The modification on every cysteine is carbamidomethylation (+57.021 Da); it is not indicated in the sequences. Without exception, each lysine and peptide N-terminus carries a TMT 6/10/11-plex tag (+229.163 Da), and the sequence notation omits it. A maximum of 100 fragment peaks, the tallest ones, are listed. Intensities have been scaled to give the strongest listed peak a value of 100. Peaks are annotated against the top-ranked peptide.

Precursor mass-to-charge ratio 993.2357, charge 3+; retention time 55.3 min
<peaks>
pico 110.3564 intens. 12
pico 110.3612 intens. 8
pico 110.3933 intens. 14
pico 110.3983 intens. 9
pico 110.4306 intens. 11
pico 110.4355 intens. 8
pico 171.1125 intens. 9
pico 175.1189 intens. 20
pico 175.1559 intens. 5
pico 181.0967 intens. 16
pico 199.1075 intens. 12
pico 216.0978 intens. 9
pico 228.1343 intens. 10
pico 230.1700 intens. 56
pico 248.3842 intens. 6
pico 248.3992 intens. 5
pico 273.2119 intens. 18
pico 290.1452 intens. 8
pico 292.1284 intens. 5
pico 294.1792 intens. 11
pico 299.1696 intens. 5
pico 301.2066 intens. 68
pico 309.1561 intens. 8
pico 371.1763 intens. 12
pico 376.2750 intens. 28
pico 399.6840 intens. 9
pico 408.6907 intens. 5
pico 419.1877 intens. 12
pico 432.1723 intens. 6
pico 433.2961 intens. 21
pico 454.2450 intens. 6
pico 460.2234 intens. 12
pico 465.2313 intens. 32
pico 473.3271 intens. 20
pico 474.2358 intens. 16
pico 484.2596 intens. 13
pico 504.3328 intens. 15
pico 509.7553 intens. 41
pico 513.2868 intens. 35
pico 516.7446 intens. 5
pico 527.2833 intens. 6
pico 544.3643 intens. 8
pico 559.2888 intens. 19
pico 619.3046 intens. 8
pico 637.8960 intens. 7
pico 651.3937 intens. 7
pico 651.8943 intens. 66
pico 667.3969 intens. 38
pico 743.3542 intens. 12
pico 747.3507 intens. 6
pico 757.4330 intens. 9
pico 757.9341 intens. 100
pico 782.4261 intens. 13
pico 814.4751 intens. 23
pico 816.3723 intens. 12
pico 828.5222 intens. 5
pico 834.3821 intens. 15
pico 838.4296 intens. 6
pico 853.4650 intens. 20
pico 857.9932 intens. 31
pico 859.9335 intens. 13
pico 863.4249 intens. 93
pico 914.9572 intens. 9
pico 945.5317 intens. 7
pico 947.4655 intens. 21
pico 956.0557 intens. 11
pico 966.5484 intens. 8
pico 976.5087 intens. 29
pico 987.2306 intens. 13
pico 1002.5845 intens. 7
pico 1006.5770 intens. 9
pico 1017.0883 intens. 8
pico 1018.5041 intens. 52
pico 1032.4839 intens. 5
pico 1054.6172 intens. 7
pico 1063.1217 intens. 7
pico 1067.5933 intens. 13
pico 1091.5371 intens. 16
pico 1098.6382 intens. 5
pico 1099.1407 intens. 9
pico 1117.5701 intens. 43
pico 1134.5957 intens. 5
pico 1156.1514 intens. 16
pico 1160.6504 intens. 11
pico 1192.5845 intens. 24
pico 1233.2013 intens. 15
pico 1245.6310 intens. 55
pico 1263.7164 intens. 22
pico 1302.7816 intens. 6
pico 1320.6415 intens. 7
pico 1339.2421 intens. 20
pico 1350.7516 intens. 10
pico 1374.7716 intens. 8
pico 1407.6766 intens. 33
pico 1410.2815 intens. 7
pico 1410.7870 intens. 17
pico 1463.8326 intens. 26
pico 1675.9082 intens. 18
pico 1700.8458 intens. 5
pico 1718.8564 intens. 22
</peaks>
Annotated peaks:
* 230.1700 = whole tag
* 273.2119 = a1
* 292.1284 = int YAG
* 301.2066 = b1
* 376.2750 = y1
* 433.2961 = y2
* 504.3328 = y3
* 513.2868 = b3
* 651.8943 = b8++
* 667.3969 = y4
* 757.9341 = b10++
* 782.4261 = y5
* 814.4751 = b11++
* 853.4650 = y6
* 857.9932 = b12++
* 945.5317 = b7
* 956.0557 = b14++
* 966.5484 = y7
* 987.2306 = parent-H2O+++
* 1006.5770 = b15++
* 1017.0883 = y15++
* 1054.6172 = b16-NH3++
* 1063.1217 = b16++
* 1067.5933 = y8
* 1098.6382 = b17++
* 1099.1407 = b17++ isotope
* 1156.1514 = b18++
* 1233.2013 = y19++
* 1263.7164 = y10
* 1302.7816 = b8
* 1339.2421 = y21++
* 1350.7516 = y11
* 1463.8326 = y12
* 1675.9082 = y14
Suggested sequence: APDFTALKPDLSPVTLADYAGK [0.99]
Modified residues: only the fixed ones; Calculated mass: 2976.6781 Da; Mass error: +2.4 ppm; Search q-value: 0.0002; Neutral mass: 2976.685 Da; Stretches of unproven order: P2-D3, F4-L7, P9-D10, P13-V14

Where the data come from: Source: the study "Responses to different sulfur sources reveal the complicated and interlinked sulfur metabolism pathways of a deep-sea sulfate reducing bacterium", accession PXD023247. organism=Oceanidesulfovibrio marinus. Sample details: run type: fraction series; strain: CS1; material: cells. The digesting enzyme was trypsin. Run on Q Exactive Plus, fragmented with HCD.